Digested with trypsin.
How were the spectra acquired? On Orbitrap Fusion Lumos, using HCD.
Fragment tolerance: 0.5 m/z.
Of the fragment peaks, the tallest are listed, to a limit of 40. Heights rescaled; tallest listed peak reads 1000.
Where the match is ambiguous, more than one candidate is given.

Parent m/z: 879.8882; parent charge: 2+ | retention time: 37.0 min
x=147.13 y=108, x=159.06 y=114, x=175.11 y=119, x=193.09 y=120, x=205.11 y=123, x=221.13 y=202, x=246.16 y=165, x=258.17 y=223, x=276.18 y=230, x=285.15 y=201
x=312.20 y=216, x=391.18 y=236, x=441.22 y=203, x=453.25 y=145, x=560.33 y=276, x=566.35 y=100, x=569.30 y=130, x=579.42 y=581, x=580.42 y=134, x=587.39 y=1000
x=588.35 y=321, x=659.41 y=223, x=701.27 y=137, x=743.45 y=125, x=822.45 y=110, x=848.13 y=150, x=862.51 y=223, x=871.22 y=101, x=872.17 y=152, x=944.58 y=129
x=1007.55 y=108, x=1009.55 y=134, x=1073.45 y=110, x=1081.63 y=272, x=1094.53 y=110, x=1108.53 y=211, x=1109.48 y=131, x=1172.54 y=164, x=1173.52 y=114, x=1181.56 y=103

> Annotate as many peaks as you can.
147.13 is y1 | 159.06 is Imm-W | 258.17 is y2-H2O | 276.18 is y2 | 285.15 is b2 | 391.18 is y3 | 569.30 is y5-H2O | 587.39 is y5 | 588.35 is y5 13C | 701.27 is b6 | 743.45 is y7 | 871.22 is prec-H2O 2+ | 1073.45 is b9 | 1172.54 is b10 | 1173.52 is b10 13C

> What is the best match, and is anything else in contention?
HM(+15.99)TDAEWEGVPVDEK
Estimated confidence: firm

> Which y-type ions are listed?
y1, y2, y3, y5 and y7.

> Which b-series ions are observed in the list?
b2, b6, b9 and b10.